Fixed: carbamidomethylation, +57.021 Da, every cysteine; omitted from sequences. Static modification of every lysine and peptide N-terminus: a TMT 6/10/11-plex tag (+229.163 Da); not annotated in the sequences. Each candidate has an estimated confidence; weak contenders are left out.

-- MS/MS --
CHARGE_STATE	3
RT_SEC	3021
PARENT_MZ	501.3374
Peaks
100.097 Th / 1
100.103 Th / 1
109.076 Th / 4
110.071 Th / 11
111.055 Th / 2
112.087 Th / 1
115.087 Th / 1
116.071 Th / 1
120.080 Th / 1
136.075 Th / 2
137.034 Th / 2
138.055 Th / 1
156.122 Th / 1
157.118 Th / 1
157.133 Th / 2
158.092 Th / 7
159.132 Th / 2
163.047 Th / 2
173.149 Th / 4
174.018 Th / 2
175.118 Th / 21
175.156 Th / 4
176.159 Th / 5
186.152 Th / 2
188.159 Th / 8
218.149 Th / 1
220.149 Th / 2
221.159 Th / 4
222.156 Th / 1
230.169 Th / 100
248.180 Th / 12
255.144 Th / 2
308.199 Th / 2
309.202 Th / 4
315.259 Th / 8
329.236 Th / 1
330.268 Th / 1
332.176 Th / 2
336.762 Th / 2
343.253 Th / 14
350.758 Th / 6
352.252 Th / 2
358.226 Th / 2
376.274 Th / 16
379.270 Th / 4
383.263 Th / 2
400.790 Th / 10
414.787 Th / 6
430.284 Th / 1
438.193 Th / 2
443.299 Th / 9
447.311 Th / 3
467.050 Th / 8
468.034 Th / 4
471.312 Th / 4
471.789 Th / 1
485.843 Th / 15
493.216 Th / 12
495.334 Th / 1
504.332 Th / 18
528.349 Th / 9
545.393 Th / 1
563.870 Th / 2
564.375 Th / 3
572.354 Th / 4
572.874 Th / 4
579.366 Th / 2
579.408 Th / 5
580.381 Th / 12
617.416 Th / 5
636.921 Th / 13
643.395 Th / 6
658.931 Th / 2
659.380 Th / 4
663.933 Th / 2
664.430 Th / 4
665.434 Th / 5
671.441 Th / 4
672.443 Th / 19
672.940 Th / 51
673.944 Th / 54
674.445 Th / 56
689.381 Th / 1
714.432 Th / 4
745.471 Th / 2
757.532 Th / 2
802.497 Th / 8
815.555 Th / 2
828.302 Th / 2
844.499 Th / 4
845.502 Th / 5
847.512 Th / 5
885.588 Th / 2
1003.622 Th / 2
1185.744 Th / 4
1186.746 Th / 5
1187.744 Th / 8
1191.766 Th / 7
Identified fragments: y1 (376.274), y2 (447.311), y3 (504.332), y4 (617.416), y6 (745.471), y7 (802.497), y8(2+) (580.381), b1 (343.253), b2(2+) (350.758), b3 (757.532), b3(2+) (379.270), b4(2+) (414.787), b5 (885.588), b5(2+) (443.299), b7(2+) (528.349), b8(2+) (563.870), y2-17 (430.284), a1 (315.259), prec-18(3+) (495.334), whole tag (230.169)
Peptide: LKGAGLGAK (prob. 99%)
Modified residues: only the fixed ones
Molecular formula: C60[13C]12H127N14[15N]3O16
Mass error: -3.8 ppm
Intensity explained: 33%
Bonds covered: 8 of 8
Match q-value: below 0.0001
Measured neutral mass: 1500.990 Da
Residues whose order the peaks leave open: none

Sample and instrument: Species sampled: Mus musculus. Sample details: material: CD4+ T cell blasts; extract: streptavidin affinity purification; mixed: p110δ-AviTag vs control pull-down, unstimulated vs TCR-stimulated. Proteins were digested with trypsin. Mass spectrometer Q Exactive Plus, fragmentation HCD.